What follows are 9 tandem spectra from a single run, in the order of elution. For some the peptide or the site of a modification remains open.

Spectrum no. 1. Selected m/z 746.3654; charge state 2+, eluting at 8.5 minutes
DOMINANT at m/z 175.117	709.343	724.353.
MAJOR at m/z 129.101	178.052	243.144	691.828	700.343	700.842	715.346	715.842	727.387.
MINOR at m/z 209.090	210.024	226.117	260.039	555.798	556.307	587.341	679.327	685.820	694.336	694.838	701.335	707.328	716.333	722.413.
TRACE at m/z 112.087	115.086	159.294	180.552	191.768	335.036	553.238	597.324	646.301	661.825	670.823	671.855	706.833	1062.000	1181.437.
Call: no reliable match

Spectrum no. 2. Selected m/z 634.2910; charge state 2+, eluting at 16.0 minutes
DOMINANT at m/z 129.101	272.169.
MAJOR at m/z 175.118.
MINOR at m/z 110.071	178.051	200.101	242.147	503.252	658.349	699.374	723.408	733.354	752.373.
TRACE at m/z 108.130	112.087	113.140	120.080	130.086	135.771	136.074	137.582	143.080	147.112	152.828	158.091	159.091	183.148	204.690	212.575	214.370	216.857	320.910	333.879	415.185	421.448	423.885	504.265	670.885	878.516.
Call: no confident match

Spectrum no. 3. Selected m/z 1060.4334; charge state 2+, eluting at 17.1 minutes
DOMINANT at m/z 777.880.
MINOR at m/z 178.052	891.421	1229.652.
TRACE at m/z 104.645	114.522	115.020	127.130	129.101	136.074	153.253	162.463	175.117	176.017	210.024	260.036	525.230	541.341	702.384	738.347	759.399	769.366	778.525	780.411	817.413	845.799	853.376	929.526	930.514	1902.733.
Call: none found

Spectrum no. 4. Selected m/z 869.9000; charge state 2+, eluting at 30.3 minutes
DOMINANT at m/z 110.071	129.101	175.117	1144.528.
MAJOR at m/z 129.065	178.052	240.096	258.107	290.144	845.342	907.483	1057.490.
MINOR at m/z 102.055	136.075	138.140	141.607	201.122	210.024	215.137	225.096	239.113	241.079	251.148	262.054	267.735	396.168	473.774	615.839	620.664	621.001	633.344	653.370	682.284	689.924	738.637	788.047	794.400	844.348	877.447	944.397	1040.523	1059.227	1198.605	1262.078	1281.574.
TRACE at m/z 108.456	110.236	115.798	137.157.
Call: unassigned

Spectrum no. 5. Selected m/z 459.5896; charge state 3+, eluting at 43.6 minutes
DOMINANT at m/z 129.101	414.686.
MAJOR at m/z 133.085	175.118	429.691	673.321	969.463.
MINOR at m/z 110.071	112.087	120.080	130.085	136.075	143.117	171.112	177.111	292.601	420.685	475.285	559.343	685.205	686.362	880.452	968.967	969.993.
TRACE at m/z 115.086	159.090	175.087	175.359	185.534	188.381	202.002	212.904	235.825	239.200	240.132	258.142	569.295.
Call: not identified

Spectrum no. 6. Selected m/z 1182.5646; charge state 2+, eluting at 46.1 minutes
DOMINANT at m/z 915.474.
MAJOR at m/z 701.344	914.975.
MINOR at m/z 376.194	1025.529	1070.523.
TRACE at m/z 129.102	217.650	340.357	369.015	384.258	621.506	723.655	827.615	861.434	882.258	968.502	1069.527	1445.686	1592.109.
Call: unidentified

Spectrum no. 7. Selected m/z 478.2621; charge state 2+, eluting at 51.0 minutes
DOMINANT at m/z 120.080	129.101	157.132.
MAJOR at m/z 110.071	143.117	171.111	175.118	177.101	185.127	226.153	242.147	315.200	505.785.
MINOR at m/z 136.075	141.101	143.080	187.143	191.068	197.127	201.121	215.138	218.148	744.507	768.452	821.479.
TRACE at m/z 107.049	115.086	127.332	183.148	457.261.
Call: no confident match

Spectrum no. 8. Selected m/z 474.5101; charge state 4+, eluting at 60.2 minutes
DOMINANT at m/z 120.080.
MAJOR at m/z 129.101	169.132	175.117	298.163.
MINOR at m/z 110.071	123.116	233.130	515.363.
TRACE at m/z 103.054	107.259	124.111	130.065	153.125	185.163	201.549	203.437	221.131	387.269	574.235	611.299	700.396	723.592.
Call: no confident match

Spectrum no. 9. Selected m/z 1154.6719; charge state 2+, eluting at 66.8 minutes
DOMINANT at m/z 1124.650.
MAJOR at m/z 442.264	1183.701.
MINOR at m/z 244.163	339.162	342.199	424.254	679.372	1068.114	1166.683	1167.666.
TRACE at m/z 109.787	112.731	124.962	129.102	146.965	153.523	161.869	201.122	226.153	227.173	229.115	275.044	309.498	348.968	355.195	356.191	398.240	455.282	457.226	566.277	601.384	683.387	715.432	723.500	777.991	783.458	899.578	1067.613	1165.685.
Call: [Acetyl]-SIAGKLGGRQRGLSGLSLGITPK [0.25] or SIAGK[Acetyl]LGGRQRGLSGLSLGITPK [0.15]
The doubt is over which residue is modified.
Annotation under the best match: [(1124.650, "y(12)-H2O"), (244.163, "y(2)"), (1166.683, "b(11)"), (226.153, "y(2)-H2O"), (715.432, "y(7)"), (783.458, "y(15)-NH3++"), (129.102, "y(1)-H2O")]

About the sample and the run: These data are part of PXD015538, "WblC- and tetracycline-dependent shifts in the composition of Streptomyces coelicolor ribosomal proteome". The sample was sourced from Streptomyces coelicolor A3(2). Recorded for this sample: strain: A3(2); material: 70S ribosome fraction; genotype: wild type; treatment: untreated. Cleaved with trypsin. MS2 spectra: HCD, acquired on Q Exactive.